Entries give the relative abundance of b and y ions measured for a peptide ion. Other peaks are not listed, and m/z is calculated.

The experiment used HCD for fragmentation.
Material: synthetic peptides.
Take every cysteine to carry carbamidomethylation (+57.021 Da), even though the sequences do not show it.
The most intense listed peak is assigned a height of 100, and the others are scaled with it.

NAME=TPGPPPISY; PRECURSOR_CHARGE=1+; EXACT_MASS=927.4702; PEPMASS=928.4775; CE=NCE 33
peak_mz	Intensity	label
199.108	4	b2
256.129	7	b3
269.113	2	y2
353.182	13	b4
450.235	5	b5
479.250	10	y4
576.303	100	y5
660.372	5	b7
673.356	57	y6
730.377	20	y7
747.404	2	b8
827.430	11	y8

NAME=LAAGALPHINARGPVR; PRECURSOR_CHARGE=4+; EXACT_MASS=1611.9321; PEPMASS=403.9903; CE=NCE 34
peak_mz	Intensity	label
175.119	9	y1
185.128	8	b2
313.187	1	b4
340.533	8	y9^3+
372.884	15	y10^3+
385.225	3	y7^2+
428.262	4	y4
441.767	12	y8^2+
480.281	1	b15^3+
510.297	19	y9^2+
558.823	100	y10^2+
615.365	8	y11^2+
650.883	4	y12^2+
679.394	15	y13^2+
714.913	2	y14^2+

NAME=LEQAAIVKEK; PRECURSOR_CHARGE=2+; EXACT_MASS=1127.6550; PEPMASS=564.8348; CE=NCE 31
peak_mz	Intensity	label
147.113	18	y1
243.134	68	b2
276.155	15	y2
371.193	32	b3
404.250	39	y3
442.230	15	b4
443.771	30	y8^2+
503.319	47	y4
508.293	20	y9^2+
513.267	12	b5
616.403	35	y5
626.351	4	b6
687.440	72	y6
758.477	100	y7
886.536	75	y8
1015.578	25	y9

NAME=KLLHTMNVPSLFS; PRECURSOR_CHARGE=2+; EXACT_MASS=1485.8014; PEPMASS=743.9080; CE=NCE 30
peak_mz	Intensity	label
106.050	2	y1
242.186	3	b2
253.118	46	y2
355.270	4	b3
366.202	5	y3
419.734	9	b7^2+
469.268	33	b8^2+
492.329	10	b4
517.794	14	b9^2+
550.287	48	y5
561.310	30	b10^2+
593.377	6	b5
617.852	35	b11^2+
649.356	4	y6
691.387	18	b12^2+
724.417	5	b6
838.460	13	b7
937.529	100	b8
1121.614	19	b10
1132.546	3	y10
1234.698	28	b11

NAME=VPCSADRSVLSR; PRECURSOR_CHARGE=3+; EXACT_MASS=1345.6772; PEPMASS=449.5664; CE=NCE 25
peak_mz	Intensity	label
197.128	5	b2
359.222	5	y6^2+
452.254	2	y8^2+
495.770	22	y9^2+
575.785	66	y10^2+
624.312	100	y11^2+

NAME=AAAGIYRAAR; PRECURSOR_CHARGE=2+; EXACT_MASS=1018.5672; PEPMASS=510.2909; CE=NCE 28
peak_mz	Intensity	label
143.081	42	b2
175.119	100	y1
214.119	19	b3
246.156	5	y2
271.140	34	b4
317.193	19	y3
318.682	4	y5^2+
384.224	13	b5
403.735	14	y7^2+
439.254	31	y8^2+
473.294	5	y4
474.772	15	y9^2+
636.358	10	y5
703.389	12	b7
774.426	9	b8
845.463	63	b9
877.500	9	y8

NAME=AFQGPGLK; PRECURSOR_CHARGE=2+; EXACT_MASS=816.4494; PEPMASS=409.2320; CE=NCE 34
peak_mz	Intensity	label
147.113	26	y1
207.639	5	y4^2+
219.113	18	b2
260.197	15	y2
317.218	12	y3
347.171	2	b3
373.713	3	y7^2+
414.271	51	y4
471.293	100	y5
599.351	42	y6
746.420	10	y7

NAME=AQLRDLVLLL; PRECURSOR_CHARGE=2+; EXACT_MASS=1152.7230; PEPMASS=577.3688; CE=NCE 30
peak_mz	Intensity	label
132.102	8	y1
200.103	2	b2
245.186	30	y2
349.203	2	b6^2+
358.270	1	y3
398.737	9	b7^2+
455.279	6	b8^2+
469.288	2	b4
584.315	2	b5
697.399	9	b6
796.468	55	b7
909.552	100	b8
954.635	2	y8
1022.636	14	b9

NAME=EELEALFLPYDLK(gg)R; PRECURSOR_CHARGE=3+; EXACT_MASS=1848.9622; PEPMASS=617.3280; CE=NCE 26
peak_mz	Intensity	label
175.119	2	y1
259.092	6	b2
372.177	2	b3
417.257	3	y2
453.246	100	y6^2+
501.219	1	b4
509.788	20	y7^2+
530.341	4	y3
572.256	3	b5
583.322	6	y8^2+
639.864	6	y9^2+
645.368	14	y4
675.382	12	y10^2+
685.340	14	b6
739.904	8	y11^2+
796.446	6	y12^2+
808.431	10	y5
832.409	24	b7
905.484	99	y6
945.493	5	b8
1018.568	9	y7
1165.636	3	y8

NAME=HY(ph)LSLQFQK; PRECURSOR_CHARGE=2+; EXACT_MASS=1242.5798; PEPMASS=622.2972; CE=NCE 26
peak_mz	Intensity	label
147.113	39	y1
275.171	30	y2
347.652	6	b5^2+
381.096	90	b2
411.681	17	b6^2+
422.240	49	y3
485.215	12	b7^2+
494.180	20	b3
550.298	19	y4
581.212	12	b4
663.382	7	y5
694.296	31	b5
750.414	25	y6
822.355	100	b6
863.499	72	y7
969.423	59	b7
1097.482	44	b8
1106.528	83	y8

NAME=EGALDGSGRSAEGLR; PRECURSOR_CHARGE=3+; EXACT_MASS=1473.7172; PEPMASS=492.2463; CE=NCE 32
peak_mz	Intensity	label
175.119	8	y1
187.071	4	b2
258.108	4	b3
345.224	5	y3
422.201	1	b9^2+
423.233	5	y8^2+
466.749	5	y9^2+
474.267	2	y4
495.260	93	y10^2+
545.304	2	y5
552.773	100	y11^2+
609.315	26	y12^2+
632.336	4	y6
644.834	11	y13^2+
673.345	10	y14^2+
930.428	1	b10

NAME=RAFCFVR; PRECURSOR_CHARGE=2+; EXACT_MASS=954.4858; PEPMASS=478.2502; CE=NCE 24
peak_mz	Intensity	label
175.119	95	y1
228.146	3	b2
268.126	4	b4^2+
274.187	3	y2
341.660	6	b5^2+
375.214	5	b3
421.256	4	y3
535.245	21	b4
581.286	6	y4
682.313	49	b5
728.355	18	y5
781.381	100	b6
799.392	50	y6